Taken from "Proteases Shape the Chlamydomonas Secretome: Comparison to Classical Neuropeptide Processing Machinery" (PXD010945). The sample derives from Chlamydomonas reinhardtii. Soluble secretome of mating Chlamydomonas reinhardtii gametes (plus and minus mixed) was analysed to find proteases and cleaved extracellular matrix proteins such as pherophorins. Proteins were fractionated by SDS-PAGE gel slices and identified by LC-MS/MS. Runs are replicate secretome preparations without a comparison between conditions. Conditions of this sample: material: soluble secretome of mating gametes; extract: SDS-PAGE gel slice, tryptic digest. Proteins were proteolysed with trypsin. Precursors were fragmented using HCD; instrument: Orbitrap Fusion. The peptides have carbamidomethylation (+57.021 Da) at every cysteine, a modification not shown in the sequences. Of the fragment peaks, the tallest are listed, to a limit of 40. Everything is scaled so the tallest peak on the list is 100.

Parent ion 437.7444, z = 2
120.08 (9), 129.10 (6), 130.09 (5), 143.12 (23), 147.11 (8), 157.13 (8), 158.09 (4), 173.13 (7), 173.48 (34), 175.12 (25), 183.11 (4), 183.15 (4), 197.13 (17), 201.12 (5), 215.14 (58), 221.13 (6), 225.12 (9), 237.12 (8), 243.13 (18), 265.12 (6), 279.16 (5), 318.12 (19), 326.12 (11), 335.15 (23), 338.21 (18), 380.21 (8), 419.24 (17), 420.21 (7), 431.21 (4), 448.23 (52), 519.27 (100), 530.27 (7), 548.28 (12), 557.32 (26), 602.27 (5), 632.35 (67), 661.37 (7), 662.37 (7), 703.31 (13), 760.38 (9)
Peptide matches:
  ELLAICR [99%]
PTMs: only the fixed ones
Elemental formula: C37H67N11O11S
Theoretical neutral mass: 873.4742 Da
Share of listed intensity explained: 59%
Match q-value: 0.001
Organism: Chlamydomonas reinhardtii
Order not fixed by the main ion series: E1-L2
Annotation:
- y4, 519.27
- y5, 632.35
- a2, 215.14
- y3, 448.23
- y1, 175.12
- y2, 335.15
- y2-NH3, 318.12
- b2, 243.13
- b3-H2O, 338.21
- b2-H2O, 225.12
- y3-NH3, 431.21
- y1-NH3, 158.09